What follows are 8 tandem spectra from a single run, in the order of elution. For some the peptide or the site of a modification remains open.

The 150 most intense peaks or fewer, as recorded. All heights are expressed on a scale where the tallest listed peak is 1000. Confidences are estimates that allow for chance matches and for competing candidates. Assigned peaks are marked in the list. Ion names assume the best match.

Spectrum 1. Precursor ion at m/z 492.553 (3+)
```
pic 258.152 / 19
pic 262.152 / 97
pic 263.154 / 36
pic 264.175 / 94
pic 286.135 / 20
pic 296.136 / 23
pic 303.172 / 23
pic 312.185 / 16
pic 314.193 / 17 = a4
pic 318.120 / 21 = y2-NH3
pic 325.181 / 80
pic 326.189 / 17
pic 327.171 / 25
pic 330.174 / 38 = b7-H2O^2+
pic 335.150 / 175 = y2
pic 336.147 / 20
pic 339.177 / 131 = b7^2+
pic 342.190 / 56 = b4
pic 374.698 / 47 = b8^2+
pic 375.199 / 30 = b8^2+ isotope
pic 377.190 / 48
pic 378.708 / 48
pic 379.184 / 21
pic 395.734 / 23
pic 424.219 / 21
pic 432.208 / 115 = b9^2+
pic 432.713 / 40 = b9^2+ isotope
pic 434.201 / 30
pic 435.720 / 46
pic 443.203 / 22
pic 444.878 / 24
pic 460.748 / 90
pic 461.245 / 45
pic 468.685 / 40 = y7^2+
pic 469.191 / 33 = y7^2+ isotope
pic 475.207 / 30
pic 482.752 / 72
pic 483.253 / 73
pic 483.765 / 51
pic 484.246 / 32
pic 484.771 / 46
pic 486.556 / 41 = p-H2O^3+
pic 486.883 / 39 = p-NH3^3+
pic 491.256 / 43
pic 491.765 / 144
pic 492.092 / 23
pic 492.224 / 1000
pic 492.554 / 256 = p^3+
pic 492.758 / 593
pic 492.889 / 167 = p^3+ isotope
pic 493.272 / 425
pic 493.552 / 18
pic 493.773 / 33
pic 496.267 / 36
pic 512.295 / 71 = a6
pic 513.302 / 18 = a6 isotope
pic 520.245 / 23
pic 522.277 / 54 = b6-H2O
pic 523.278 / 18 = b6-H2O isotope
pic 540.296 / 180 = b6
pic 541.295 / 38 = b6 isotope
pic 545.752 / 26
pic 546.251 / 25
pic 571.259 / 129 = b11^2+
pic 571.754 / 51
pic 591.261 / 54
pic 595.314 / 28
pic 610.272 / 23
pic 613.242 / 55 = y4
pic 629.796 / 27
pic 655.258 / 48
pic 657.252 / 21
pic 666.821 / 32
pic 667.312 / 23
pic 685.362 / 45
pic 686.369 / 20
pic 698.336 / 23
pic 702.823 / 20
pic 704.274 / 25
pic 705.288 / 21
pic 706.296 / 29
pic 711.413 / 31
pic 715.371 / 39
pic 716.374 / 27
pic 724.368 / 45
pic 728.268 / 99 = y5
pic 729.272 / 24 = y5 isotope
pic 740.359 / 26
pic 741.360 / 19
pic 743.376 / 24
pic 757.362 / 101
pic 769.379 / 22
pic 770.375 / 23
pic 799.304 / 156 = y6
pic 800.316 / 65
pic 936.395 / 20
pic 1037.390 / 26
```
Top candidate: RGGAPTHADYDC[Carbamidomethyl]R
P(correct): 99%
Calculated monoisotopic mass: 1474.6372 Da
Matched intensity: 32%
Bonds covered: 6 of 12

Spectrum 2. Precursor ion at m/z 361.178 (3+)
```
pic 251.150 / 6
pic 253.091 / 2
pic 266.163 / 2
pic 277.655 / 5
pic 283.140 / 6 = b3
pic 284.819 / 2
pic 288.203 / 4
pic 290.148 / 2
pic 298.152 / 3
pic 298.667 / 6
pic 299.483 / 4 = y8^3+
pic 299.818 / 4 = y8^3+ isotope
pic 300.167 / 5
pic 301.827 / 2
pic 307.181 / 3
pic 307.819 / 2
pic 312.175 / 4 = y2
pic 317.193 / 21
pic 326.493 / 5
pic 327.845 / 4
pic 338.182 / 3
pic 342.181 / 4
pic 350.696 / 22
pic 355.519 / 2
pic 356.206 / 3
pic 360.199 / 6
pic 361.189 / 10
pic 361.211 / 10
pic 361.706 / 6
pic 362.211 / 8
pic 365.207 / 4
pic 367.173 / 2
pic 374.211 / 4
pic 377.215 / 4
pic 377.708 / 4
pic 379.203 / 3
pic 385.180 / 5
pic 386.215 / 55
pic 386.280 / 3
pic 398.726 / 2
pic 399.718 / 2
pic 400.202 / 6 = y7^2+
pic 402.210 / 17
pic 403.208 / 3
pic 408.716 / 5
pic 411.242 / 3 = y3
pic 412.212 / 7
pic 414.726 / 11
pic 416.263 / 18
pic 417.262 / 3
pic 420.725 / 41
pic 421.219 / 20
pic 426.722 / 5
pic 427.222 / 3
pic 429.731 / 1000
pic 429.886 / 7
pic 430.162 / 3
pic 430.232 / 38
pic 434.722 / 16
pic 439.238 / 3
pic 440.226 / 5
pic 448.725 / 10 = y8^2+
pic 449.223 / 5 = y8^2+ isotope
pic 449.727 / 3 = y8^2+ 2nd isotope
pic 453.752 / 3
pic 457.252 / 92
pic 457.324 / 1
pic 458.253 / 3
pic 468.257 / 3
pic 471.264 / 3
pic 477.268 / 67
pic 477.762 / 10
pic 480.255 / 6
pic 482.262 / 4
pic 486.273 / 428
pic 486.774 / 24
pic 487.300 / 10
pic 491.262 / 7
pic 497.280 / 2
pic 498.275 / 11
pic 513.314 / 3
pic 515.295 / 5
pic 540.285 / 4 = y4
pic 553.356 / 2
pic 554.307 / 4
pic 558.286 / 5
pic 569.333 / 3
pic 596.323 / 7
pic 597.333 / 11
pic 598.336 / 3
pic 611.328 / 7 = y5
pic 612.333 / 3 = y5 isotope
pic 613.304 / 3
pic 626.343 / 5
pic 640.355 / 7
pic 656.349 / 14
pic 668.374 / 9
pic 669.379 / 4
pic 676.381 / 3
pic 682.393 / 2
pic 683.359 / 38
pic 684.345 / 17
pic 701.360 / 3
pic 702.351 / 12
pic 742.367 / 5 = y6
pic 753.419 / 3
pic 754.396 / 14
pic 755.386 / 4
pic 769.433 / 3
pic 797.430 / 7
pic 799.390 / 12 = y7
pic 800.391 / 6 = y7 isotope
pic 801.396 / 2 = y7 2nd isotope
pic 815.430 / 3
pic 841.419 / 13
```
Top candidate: GQPGMAEVHR
P(correct): 60%

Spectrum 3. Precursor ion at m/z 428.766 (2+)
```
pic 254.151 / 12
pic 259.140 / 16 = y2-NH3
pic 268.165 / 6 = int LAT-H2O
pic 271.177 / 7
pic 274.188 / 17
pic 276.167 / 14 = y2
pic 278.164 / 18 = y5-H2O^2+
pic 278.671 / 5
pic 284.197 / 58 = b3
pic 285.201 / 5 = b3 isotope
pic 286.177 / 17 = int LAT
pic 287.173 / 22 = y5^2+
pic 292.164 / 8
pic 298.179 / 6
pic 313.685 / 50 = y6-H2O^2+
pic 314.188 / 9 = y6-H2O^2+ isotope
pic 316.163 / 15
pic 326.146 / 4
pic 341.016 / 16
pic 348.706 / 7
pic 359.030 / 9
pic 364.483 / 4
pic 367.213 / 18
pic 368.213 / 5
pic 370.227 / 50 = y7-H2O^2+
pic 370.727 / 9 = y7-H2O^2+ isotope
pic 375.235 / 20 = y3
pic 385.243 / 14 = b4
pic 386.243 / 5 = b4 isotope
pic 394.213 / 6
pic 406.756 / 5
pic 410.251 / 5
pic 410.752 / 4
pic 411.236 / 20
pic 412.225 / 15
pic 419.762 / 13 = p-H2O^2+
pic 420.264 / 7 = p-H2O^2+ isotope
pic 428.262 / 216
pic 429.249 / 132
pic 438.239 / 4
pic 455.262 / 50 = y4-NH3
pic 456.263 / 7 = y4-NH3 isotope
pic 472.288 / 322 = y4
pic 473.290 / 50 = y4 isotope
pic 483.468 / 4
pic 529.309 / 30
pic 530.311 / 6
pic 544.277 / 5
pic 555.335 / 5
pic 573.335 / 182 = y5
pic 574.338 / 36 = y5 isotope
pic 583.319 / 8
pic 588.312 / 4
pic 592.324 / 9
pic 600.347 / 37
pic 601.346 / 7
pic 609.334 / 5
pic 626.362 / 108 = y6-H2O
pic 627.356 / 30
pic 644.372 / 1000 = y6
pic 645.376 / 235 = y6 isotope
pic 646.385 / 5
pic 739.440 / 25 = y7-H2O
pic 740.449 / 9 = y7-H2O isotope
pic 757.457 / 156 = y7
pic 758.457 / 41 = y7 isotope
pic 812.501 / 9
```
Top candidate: VLATPVTR
P(correct): 99%
Calculated monoisotopic mass: 855.5178 Da
Matched intensity: 78%
Bonds covered: 6 of 7

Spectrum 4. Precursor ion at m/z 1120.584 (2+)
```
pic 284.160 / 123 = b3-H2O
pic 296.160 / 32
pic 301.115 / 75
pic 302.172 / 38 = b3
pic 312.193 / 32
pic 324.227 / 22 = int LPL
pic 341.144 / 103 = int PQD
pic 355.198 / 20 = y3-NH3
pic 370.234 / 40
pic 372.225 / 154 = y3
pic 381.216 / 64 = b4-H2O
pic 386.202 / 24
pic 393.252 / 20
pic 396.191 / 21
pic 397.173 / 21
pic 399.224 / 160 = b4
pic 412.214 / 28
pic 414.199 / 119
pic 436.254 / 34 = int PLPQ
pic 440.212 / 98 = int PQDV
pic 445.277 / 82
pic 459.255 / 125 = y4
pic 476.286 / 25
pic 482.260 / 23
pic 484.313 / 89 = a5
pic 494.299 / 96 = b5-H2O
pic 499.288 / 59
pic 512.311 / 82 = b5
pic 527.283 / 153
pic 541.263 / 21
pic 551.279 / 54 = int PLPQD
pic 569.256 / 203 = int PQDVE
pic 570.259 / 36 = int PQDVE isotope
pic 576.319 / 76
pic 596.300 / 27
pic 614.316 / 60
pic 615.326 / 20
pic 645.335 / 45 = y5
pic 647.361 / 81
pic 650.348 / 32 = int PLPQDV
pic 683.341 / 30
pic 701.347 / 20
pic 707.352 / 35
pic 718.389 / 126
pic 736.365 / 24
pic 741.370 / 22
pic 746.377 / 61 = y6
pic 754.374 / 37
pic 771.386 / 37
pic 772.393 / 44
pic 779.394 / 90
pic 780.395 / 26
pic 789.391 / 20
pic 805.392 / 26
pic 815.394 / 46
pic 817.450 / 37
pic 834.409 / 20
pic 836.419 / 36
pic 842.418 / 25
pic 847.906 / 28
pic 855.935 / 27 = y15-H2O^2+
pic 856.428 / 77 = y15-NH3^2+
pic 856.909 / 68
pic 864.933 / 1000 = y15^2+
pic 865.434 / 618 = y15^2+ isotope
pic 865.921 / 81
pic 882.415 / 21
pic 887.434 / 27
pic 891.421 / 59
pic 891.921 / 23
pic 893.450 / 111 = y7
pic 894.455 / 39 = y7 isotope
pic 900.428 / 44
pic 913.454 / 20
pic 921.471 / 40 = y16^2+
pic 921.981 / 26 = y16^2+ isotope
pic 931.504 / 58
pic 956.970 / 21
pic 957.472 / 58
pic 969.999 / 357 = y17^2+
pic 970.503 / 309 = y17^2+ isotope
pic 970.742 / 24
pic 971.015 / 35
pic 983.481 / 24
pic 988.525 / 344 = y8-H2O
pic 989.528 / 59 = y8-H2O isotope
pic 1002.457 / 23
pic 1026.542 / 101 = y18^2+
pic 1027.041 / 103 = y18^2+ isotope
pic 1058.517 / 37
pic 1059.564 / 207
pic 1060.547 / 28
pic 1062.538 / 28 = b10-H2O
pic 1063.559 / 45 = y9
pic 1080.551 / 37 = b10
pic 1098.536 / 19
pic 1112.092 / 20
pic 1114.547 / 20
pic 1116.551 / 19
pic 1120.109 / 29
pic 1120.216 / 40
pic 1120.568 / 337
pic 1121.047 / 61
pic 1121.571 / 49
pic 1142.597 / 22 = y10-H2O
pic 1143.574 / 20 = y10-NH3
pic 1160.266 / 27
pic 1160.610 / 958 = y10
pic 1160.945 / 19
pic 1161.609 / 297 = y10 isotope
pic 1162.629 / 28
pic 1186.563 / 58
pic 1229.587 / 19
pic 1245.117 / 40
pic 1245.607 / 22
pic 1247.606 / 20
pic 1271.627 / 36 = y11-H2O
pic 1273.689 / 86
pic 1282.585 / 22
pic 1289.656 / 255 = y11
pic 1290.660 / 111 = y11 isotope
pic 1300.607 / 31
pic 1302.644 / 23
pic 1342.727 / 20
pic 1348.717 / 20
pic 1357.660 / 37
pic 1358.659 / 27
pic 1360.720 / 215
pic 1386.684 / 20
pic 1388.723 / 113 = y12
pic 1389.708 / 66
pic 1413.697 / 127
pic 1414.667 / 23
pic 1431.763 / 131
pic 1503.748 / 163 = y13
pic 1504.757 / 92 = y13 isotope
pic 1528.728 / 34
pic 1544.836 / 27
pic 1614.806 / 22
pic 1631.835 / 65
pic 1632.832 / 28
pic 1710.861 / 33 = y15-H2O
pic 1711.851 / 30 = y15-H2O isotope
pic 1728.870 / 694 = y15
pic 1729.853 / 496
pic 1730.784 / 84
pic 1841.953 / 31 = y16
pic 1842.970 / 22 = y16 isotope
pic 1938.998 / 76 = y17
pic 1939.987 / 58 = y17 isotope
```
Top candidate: TSLPLPQDVEPGIFTWSPQK
P(correct): 99%
Calculated monoisotopic mass: 2239.1525 Da
Matched intensity: 61%
Bonds covered: 14 of 19

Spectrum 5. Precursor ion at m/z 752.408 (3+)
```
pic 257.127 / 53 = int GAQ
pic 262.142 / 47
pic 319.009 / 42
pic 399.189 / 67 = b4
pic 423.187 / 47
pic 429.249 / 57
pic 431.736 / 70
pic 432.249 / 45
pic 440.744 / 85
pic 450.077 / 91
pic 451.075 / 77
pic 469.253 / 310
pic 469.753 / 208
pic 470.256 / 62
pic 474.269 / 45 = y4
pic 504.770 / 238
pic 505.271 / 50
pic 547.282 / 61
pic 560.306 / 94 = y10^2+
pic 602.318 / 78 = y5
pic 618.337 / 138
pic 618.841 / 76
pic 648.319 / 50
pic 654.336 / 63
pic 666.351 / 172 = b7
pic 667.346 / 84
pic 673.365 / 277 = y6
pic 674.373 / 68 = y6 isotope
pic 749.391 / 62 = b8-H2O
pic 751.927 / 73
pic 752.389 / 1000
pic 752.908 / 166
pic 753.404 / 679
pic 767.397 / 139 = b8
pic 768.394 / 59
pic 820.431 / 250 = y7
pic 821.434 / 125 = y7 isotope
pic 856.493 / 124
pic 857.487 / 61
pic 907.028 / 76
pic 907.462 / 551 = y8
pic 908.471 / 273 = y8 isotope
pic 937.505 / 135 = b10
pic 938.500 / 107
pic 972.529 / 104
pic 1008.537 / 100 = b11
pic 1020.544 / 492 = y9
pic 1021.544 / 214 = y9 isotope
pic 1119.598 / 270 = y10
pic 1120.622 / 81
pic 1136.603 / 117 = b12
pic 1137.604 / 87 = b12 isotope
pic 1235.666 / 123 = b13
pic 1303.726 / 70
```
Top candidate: TPEAPAVTLGAQVLSFAQLDAR
P(correct): 98%
Calculated monoisotopic mass: 2254.1957 Da
Matched intensity: 46%
Bonds covered: 12 of 21

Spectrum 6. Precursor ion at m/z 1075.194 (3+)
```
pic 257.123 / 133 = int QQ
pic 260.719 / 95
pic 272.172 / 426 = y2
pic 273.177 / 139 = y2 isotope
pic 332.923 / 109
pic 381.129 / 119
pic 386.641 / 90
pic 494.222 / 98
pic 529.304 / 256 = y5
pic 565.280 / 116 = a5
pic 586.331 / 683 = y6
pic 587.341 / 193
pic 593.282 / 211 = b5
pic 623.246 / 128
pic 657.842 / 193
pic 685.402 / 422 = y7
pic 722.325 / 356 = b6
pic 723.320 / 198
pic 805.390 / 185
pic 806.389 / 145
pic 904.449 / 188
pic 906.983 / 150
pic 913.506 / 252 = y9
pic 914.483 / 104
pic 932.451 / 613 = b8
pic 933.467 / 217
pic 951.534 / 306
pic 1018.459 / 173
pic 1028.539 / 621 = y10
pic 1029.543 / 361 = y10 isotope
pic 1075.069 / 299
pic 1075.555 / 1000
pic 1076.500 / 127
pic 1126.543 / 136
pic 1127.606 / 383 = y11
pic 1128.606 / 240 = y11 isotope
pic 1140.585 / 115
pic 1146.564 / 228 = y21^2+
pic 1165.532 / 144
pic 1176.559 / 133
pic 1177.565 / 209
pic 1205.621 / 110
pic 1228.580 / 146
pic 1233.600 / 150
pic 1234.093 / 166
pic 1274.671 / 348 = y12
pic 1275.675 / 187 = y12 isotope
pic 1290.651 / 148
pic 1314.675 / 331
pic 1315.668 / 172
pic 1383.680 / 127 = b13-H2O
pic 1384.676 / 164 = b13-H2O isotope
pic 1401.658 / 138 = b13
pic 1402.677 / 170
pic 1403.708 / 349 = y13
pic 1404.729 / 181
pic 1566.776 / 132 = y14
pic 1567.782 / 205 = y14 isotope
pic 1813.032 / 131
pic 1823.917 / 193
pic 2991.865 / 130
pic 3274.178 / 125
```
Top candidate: VC[Carbamidomethyl]GYIEPLPSDAVQQYEFVDDIVGGSIPR
P(correct): 99%
Calculated monoisotopic mass: 3222.5543 Da
Matched intensity: 50%
Bonds covered: 14 of 28

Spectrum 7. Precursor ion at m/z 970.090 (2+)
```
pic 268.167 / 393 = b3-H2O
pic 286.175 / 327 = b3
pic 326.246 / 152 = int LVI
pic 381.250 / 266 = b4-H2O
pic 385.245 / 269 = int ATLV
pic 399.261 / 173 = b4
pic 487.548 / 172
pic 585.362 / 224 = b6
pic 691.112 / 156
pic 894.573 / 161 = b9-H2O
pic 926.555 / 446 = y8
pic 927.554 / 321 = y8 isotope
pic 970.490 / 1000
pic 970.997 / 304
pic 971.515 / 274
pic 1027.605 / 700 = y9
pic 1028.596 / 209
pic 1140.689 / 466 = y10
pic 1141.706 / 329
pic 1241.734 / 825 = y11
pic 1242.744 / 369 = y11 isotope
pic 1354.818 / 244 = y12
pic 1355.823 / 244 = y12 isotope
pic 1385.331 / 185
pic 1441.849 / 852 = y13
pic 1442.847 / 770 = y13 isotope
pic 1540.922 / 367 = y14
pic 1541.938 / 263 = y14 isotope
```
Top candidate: IATLVSLTLTPLVIEEVK
P(correct): 90%
Calculated monoisotopic mass: 1938.1653 Da
Matched intensity: 75%
Bonds covered: 8 of 17

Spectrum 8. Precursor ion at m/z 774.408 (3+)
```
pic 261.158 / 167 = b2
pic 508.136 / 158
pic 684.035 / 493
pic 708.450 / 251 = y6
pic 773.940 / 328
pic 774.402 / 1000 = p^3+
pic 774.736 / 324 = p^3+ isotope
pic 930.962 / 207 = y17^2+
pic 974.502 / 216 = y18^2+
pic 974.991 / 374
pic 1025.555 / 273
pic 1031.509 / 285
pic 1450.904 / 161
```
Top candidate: IFISGGDHDMAENIIHLVLAR
P(correct): 60%

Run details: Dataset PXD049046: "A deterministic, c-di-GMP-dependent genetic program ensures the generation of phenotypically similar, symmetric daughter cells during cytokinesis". The analysed material came from Myxococcus xanthus. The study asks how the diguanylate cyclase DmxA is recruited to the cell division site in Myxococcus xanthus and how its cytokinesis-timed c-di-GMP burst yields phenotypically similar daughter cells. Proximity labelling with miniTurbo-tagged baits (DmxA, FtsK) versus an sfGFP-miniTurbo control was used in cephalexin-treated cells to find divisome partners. Conditions of this sample: material: cells; treatment: biotin 100 µM and cephalexin 35 µg/ml; time: 4 h; medium: 1% CTT liquid medium; extract: streptavidin enrichment of biotinylated proteins, on-bead tryptic digest. Proteins were subjected to digestion with trypsin. Spectra were recorded on Orbitrap Exploris 480 using HCD fragmentation.